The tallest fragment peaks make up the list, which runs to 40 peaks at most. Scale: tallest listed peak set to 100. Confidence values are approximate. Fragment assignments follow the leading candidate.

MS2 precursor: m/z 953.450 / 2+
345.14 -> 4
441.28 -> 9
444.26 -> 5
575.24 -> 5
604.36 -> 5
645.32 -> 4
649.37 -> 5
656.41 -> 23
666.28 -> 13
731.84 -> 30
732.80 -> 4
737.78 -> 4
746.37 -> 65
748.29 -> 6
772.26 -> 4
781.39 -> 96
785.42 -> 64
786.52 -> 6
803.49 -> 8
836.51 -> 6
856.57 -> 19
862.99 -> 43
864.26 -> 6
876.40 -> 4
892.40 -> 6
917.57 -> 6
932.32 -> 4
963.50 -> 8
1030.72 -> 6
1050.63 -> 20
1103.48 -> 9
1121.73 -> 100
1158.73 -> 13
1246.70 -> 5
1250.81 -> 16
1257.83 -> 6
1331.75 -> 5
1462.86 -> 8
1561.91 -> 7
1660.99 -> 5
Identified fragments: y2 345.14; y3 444.26; y4 575.24; y6 785.42; y7 856.57; b4 645.32; b6 892.40; b7 963.50; b8 1050.63; b9 1121.73; b11 1331.75; b12 1462.86; b13 1561.91; b9-18 1103.48; y6 13C 786.52
Best hit: [+229.1629]-AQSESC[+57.0215]ASAPLMVYY
Est. probability: 99%
Close rivals: none close
Mods: a TMT 6/10/11-plex tag on the N-terminus and carbamidomethylation on C6 | Calculated monoisotopic mass: 1904.8851 Da | Bond coverage: 8 of 14 | Source protein: Tenascin (PAPYR_951, A0ABQ8UT77) | Location: 2073-2087 | Neutral mass: 1904.885 Da | Residues whose order the peaks leave open: A1-E4, S5-C6, P10-L11

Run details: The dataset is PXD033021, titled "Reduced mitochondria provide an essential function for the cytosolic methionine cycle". Source organism: Paratrimastix pyriformis. Experimental condition: material: cells; tmt channels: differential centrifugation subcellular fractions (LOPIT). Proteins were digested with trypsin. Acquired on Orbitrap Fusion with CID. Fragment masses are of low resolution, good to about 0.5 m/z.